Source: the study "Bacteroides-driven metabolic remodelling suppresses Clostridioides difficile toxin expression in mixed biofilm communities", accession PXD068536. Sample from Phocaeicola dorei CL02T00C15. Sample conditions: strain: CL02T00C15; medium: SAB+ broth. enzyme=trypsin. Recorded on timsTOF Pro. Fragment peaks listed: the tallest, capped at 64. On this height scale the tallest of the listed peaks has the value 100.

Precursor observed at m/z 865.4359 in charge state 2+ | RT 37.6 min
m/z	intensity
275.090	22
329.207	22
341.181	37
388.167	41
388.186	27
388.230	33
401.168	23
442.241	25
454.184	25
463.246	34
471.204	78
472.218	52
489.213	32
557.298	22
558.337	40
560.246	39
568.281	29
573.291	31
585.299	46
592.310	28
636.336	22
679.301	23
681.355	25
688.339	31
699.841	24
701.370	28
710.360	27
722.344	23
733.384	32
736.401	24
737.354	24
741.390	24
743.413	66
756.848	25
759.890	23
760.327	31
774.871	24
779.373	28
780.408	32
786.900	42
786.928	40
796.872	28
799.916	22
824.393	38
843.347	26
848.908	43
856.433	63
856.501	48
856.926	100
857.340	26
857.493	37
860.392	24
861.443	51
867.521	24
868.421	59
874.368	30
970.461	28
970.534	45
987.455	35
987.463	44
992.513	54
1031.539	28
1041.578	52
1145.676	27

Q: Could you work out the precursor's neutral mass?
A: Neutral mass = 2 × (m/z − 1.00728) = 1728.857 Da.

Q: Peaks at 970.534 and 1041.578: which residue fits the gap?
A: The spacing comes out at 71.044. That corresponds to alanine (A), residue mass 71.037.

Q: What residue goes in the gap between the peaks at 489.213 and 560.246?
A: Here the gap is 71.033, a match for alanine (A) with its residue mass of 71.037.

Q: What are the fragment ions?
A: b4 388.167, y4 388.230, b5-H2O 471.204, b5 489.213, y6 558.337, b6 560.246, y8 743.413, b8 760.327, y17++ 799.916, prec-H2O++ 856.433, y9 856.501, prec-NH3++ 856.926, b9-NH3 857.340, b9 874.368, y10 970.534, b10 987.455, y11 1041.578

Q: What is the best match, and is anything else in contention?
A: MGAQTAEANINAGIAAAR
Match probability: 0.99

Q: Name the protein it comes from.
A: 3-phosphoglycerate dehydrogenase (FSA04_09250, A0A5C6L833), residues 272 to 289; the same sequence is also encoded elsewhere (other genes: 1).

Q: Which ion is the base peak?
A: The m/z 856.926 peak is prec-NH3++, meaning the whole peptide after loss of ammonia.

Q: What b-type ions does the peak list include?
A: b4, b5, b6, b8, b9 and b10.